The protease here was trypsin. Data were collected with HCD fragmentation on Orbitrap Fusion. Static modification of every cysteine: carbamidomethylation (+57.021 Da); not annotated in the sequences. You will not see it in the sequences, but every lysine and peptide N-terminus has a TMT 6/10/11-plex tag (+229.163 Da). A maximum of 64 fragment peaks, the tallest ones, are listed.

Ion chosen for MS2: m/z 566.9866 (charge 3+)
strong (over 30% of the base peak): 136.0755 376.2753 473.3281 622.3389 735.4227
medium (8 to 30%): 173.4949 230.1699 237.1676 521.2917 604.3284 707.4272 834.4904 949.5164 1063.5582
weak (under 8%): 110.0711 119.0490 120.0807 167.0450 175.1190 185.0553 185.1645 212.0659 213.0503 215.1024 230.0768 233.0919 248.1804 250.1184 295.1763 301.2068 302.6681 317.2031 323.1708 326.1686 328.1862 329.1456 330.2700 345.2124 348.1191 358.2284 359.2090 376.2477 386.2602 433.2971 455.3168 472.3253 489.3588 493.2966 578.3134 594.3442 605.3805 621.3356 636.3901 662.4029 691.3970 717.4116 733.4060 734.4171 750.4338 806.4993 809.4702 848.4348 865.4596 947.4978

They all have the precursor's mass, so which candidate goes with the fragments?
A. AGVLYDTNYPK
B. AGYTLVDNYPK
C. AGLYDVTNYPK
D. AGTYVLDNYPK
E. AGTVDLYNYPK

B fits best. Ion types: b and y; matched: 9 for A, 14 for B, 9 for C, 12 for D and 9 for E.

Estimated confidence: near certain, 99%
Labelled peaks:
imm Y	136.0755
int(VD)	215.1024
int(DN)	230.0768
cleaved tag	230.1699
y2++	237.1676
b1	301.2068
int(LVD)	328.1862
int(VDN)	329.1456
b2	358.2284
y1	376.2753
y2-H2O	455.3168
y2	473.3281
a3	493.2966
b3	521.2917
a4	594.3442
b4-H2O	604.3284
b4	622.3389
y3	636.3901
a5	707.4272
b5-H2O	717.4116
y4-NH3	733.4060
b5	735.4227
y4	750.4338
a6	806.4993
b6	834.4904
y5-NH3	848.4348
y5	865.4596
y6-NH3	947.4978
b7	949.5164
b8	1063.5582